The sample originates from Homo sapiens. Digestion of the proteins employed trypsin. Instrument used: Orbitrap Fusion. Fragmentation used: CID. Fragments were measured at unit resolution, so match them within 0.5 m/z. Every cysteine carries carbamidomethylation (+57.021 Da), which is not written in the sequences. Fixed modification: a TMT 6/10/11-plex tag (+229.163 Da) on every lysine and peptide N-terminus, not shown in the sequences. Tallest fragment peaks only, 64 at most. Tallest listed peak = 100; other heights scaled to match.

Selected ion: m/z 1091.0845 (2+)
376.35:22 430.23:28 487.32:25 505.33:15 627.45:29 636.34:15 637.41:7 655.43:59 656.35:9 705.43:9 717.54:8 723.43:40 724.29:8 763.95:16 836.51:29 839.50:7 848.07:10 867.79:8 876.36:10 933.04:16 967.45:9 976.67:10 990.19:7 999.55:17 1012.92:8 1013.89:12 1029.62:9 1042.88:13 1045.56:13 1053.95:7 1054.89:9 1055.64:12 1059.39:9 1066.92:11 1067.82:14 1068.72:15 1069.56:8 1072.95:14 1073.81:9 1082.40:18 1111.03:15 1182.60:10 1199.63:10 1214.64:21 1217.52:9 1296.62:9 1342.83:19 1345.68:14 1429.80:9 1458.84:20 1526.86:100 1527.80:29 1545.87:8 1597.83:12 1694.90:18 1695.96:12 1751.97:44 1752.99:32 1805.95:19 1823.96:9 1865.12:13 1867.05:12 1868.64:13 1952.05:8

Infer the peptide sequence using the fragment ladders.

Precursor at m/z 1091.0845 and 2+, hence neutral mass 2180.154 Da.

Stepping through the y ions from the C-terminus, beginning from water plus a proton (19.018):
y1 376.35: +357.33 = K(+229.16)
y2 505.33: +128.98 = E
y3 636.34: +131.01 = M
y4 723.43: +87.09 = S
y5 836.51: +113.08 = L/I
y6 999.55: +163.04 = Y
y8 1214.64: +215.09 = possibly N + T, or Q + S (order not shown)
y9 1342.83: +128.19 = Q
y10 1429.80: +86.97 = S
y11 1526.86: +97.06 = P
y12 1597.83: +70.97 = A
y13 1694.90: +97.07 = P
y14 1751.97: +57.07 = G
y15 1865.12: +113.15 = L/I
Delta mass, final y ion to intact peptide (MH+): 316.04 = S with the terminal +229.16

Series: b; read from: N-terminus; start: a proton (1.007):
b2 430.23: +429.22 = possibly A + E, or L/I + S, or T + V, after taking off the terminal +229.16 (order not shown)
b3 487.32: +57.09 = G
b5 655.43: +168.11 = possibly A + P (order not shown)
b7 839.50: +184.07 = possibly A + L/I, or P + S (order not shown)
b8 967.45: +127.95 = Q
b10 1182.60: +215.15 = possibly N + T, or Q + S (order not shown)
b11 1345.68: +163.08 = Y
b12 1458.84: +113.16 = L/I
b13 1545.87: +87.03 = S
b15 1805.95: +260.08 = possibly E + M, or F + L/I, or L/I + M(+15.99), or P + Y (order not shown)
Remainder from the last b ion to MH+ minus water: 357.20 = K(+229.16)

Result: SLGPAPSQ(215.15 Da)YLSMEK, incomplete where a mass is shown. Leu and Ile weigh the same, so both are written L.

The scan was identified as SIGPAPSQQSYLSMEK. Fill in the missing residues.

- QS: calculated 215.091, observed 215.15
Whole peptide: calculated 2180.155 Da, measured 2180.154.

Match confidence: 0.99
Marked peaks: 1526.86 y11; 655.43 b5; 1751.97 y14; 723.43 y4; 1752.99 y14+i; 836.51 y5; 627.45 a5; 430.23 b2; 487.32 b3; 376.35 y1; 1214.64 y8; 1458.84 b12; 1342.83 y9; 1805.95 b15; 1082.40 p-H2O²⁺; 1694.90 y13; 999.55 y6; 933.04 y15²⁺; 763.95 y11²⁺; 505.33 y2; 636.34 y3; 1345.68 b11; 1865.12 y15; 1695.96 y13+i; 1597.83 y12; 1182.60 b10; 848.07 y13²⁺; 705.43 y4-H2O; 1429.80 y10; 967.45 b8; 656.35 b5+i; 1545.87 b13; 724.29 y4+i; 839.50 b7